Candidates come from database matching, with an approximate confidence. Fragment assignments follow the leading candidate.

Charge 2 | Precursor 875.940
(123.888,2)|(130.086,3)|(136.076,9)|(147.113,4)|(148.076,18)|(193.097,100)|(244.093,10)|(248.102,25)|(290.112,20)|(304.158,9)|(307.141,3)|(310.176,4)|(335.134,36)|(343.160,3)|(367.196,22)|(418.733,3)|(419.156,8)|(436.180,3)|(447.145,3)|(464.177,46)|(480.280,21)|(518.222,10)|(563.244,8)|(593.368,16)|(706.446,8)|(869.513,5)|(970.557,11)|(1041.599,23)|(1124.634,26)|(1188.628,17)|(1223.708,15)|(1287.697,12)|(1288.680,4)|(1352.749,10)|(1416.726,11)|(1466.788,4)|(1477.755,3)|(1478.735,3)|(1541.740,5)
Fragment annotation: 130.086 is y1-NH3+ | 136.076 is Imm-Y | 147.113 is y1+ | 193.097 is a1+ | 244.093 is int NE | 307.141 is a2+ | 310.176 is y2+ | 335.134 is b2+ | 343.160 is int NEV | 367.196 is y3+ | 436.180 is a3+ | 447.145 is b3-NH3+ | 464.177 is b3+ | 480.280 is y4+ | 563.244 is b4+ | 593.368 is y5+ | 706.446 is y6+ | 869.513 is y7+ | 970.557 is y8+ | 1041.599 is y9+ | 1124.634 is y10-CH4SO+ | 1188.628 is y10+ | 1223.708 is y11-CH4SO+ | 1287.697 is y11+ | 1352.749 is y12-CH4SO+ | 1416.726 is y12+ | 1466.788 is y13-CH4SO+
Top hit: (cam)-YNEVM(ox)ATYLLLGYK [65%]
Neutral mass: 1749.865 Da

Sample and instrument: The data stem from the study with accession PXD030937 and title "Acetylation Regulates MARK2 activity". Species of origin: Homo sapiens. Sample details: strain: 293A; material: immunopurified MARK2 gel band from transfected cells; genotype: MARK2-K82R (kinase inactive) overexpression. The digesting enzyme was trypsin. Instrument: Q Exactive HF; fragmentation: HCD.